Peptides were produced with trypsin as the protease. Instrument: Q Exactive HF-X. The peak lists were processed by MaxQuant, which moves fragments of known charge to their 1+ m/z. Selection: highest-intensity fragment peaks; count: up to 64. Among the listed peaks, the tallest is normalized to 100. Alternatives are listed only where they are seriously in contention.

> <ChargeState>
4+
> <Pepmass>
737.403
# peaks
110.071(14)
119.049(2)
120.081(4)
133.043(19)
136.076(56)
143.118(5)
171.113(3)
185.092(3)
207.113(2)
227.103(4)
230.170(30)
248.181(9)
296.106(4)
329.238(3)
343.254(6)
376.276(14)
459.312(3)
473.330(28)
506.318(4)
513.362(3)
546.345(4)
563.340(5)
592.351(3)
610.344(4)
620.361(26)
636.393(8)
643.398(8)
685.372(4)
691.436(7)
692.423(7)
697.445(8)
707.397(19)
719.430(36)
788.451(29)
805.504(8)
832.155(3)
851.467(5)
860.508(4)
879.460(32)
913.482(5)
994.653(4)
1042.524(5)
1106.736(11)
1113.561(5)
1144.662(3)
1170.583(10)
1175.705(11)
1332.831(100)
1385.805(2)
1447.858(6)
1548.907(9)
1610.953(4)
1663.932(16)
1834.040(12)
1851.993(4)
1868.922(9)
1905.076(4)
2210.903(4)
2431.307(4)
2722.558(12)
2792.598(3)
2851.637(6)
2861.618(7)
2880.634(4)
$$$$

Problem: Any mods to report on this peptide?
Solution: Yes, namely a TMT 6/10/11-plex tag on the N-terminus, carbamidomethylation on C6, a TMT 6/10/11-plex tag on K17 and a TMT 6/10/11-plex tag on K20.

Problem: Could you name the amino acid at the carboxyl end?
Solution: Lysine [K].

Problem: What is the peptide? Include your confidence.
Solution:
1. (tmt)-LYGGVC(cam)YAGIDTDPELK(tmt)YPK(tmt), probability 99%

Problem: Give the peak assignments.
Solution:
* 1332.83 = y7+
* 136.08 = Y immonium
* 719.43 = b5+
* 879.46 = b6+
* 230.17 = whole tag
* 473.33 = y2+
* 620.36 = b4+
* 133.04 = C(cam) immonium
* 1663.93 = y10+
* 376.28 = y1+
* 1834.04 = y12+
* 1106.74 = y5+
* 1170.58 = b9+
* 1548.91 = y9+
* 636.39 = y3+
* 697.45 = internal PELK(tmt)
* 691.44 = a5+
* 343.25 = b1+
* 1447.86 = y8+
* 851.47 = a6+
* 1042.52 = b7+
* 1113.56 = b8+
* 143.12 = internal GI-CO
* 563.34 = b3+
* 227.10 = internal PE
* 860.51 = internal PELK(tmt)Y
* 506.32 = b2+
* 1905.08 = y13+
* 171.11 = internal GI